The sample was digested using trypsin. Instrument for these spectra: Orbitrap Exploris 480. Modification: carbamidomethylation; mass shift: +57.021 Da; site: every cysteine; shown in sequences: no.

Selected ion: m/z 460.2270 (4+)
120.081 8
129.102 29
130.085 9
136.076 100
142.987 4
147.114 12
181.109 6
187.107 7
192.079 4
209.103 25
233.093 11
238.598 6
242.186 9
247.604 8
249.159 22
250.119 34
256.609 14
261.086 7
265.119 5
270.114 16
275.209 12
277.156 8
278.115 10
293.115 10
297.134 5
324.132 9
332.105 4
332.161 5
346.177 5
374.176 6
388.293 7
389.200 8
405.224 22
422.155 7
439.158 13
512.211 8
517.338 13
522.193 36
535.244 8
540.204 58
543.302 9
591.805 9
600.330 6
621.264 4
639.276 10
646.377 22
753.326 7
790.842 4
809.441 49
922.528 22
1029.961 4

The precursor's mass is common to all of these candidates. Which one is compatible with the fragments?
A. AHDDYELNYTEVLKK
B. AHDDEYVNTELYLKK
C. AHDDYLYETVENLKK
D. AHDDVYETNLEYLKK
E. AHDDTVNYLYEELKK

E
For the b and y ions, the match counts are 6 for A, 6 for B, 6 for C, 6 for D and 16 for E.

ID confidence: very high
Peak identities:
  147.114 y1 +K
  275.209 y2 +K
  388.293 y3 +L
  517.338 y4 +E
  646.377 y5 +E
  809.441 y6 +Y
  405.224 y6^2
  922.528 y7 +L
  543.302 y8^2 +Y
  600.330 y9^2 +N
  209.103 b2 +AH
  324.132 b3 +D
  439.158 b4 +D
  540.204 b5 +T
  639.276 b6 +V
  753.326 b7 +N
  129.102 y1-H2O
  130.085 y1-NH3
  591.805 y9-NH3^2
  522.193 b5-H2O
  621.264 b6-H2O
  181.109 a2
  512.211 a5
  242.186 internal LK
  249.159 internal YL-CO
  250.119 internal NY-CO
  265.119 internal YE-CO
  277.156 internal YL
  278.115 internal NY
  293.115 internal YE
  422.155 internal YEE
  535.244 internal LYEE
  136.076 immonium Y